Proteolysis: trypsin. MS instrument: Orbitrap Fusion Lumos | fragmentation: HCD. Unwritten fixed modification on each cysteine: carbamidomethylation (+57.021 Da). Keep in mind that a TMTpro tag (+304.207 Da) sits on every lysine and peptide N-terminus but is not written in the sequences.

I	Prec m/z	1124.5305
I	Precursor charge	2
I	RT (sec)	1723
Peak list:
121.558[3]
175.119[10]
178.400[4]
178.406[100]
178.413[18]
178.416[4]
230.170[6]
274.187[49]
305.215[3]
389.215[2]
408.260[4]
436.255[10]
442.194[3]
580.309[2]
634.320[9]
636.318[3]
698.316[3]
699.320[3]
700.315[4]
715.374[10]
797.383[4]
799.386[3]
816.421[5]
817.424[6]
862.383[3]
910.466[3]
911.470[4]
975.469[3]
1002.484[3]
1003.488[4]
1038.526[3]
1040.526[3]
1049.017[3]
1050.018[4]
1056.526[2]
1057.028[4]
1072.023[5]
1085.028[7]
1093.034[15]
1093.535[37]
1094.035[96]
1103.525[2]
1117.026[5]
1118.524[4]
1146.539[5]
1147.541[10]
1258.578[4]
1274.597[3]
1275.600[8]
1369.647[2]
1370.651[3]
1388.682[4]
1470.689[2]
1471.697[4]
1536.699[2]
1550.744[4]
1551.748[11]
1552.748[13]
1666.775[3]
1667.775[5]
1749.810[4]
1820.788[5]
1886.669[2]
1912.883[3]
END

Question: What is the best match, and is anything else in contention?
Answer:
1. MM[Oxidation]DYLQGSGETPQTDVR: 0.90
2. M[Oxidation]MDYLQGSGETPQTDVR: 0.10

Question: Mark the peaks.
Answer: 175.119 (y1+ +R), 274.187 (y2+ +V), 389.215 (y3+ +D), 715.374 (y6+ +PQT), 816.421 (y7+ +T), 1002.484 (y9+ +GE), 1146.539 (y11+ +GS), 1274.597 (y12+ +Q), 1550.744 (y14+ +YL), 436.255 (b1+ +M), 698.316 (b3+ +M[Oxidation]D), 1370.651 (y13-NH3+), 634.320 (b3-CH4SO+), 797.383 (b4-CH4SO+), 910.466 (b5-CH4SO+), 1038.526 (b6-CH4SO+), 408.260 (a1+), 442.194 (int. PQTD), 305.215 (whole tag), 911.470 (b5-CH4SO+ M+1)

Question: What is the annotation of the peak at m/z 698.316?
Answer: The annotation at m/z 698.316 is b3+, which stands for the first 3 residues (MMD), charge 1+.

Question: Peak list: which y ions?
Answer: y1, y2, y3, y6, y7, y9, y11, y12 and y14.

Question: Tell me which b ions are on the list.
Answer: b1 and b3.

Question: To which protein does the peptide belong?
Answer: Neutral alpha-glucosidase AB (GANAB, Q14697), residues 338 to 354.